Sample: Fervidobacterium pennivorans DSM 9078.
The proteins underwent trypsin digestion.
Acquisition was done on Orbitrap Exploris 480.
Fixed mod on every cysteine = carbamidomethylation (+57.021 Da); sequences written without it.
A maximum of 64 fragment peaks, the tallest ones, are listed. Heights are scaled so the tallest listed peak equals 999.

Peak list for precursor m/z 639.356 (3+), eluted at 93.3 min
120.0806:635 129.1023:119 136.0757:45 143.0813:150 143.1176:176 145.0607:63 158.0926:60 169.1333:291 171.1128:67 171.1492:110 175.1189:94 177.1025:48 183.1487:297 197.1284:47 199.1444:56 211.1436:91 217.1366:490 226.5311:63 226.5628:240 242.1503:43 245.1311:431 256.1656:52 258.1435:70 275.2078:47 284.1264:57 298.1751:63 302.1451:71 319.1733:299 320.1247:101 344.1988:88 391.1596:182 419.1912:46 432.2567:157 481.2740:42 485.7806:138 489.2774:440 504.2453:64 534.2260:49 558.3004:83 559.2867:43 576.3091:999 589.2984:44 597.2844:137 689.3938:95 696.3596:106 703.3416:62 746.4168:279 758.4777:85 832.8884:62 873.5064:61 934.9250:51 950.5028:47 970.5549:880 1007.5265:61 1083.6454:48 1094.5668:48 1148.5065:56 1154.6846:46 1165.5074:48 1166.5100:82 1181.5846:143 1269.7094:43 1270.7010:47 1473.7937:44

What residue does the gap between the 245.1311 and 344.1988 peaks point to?
That is a gap of 99.0677, so it matches valine (V) (residue mass 99.0684).

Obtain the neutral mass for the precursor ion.
Evaluating 3 × (m/z − 1.00728) gives 1915.046 Da.

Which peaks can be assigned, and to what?
m/z 970.55: y9
m/z 120.08: Imm-F
m/z 217.14: a2
m/z 245.13: b2
m/z 391.16: internal GFDA
m/z 485.78: y9++
m/z 597.28: internal PDALEA
m/z 129.10: y1-H2O
m/z 320.12: internal GFD
m/z 344.20: b3
m/z 758.48: y7
m/z 873.51: y8
m/z 284.13: internal PDA
m/z 256.17: internal VVG
m/z 1083.65: y10
m/z 275.21: y2
m/z 1154.68: y11
m/z 419.19: internal VGFD
m/z 1473.79: y14
m/z 1269.71: y12

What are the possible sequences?
IMVVGFDAIPDALEAVKK
Assignment confidence: confident, 99%
Alternative assignments: none

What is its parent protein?
Monosaccharide ABC transporter substrate-binding protein, CUT2 family (Ferpe_0154, H9U9W4), residues 229 to 246.